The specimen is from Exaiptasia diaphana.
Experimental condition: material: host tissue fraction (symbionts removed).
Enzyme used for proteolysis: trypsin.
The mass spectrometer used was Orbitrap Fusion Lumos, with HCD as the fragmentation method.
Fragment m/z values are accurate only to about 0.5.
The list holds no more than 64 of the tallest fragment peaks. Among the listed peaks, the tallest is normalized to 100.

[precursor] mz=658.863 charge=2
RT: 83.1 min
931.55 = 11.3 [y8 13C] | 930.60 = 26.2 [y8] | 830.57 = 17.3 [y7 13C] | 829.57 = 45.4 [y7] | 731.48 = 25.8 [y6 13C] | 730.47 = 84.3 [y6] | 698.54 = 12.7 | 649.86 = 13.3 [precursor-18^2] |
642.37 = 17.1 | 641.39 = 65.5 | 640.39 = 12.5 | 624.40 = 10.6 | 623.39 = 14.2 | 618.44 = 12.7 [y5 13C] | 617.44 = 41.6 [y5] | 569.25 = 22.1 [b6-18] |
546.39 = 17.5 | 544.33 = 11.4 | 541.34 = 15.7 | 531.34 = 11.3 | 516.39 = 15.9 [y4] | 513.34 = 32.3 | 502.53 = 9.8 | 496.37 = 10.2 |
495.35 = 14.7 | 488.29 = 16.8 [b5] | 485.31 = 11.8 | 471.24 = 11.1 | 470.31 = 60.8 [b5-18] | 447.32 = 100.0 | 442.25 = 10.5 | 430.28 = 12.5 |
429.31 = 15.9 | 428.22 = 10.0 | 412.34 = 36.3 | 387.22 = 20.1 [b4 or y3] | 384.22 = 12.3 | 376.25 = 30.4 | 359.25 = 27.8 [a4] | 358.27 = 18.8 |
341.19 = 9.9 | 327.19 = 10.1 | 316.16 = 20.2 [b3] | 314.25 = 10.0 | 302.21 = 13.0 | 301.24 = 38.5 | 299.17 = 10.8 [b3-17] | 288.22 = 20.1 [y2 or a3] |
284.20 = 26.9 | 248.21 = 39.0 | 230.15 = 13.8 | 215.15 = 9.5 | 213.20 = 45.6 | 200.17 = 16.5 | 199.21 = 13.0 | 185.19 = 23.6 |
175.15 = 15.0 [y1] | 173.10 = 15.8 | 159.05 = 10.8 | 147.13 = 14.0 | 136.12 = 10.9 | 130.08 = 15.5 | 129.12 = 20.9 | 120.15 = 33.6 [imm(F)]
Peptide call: (-17.03)-QGFATVLTEVIR (confidence 99%)
Modified residues: cyclisation to pyroglutamate on the N-terminus
Elemental formula: C60H97N15O18
Intensity explained: 38%
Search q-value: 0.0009
Organism: Exaiptasia diaphana
Neutral mass: 1315.711 Da
Residues the ladder does not order: Q1-F3, E9-I11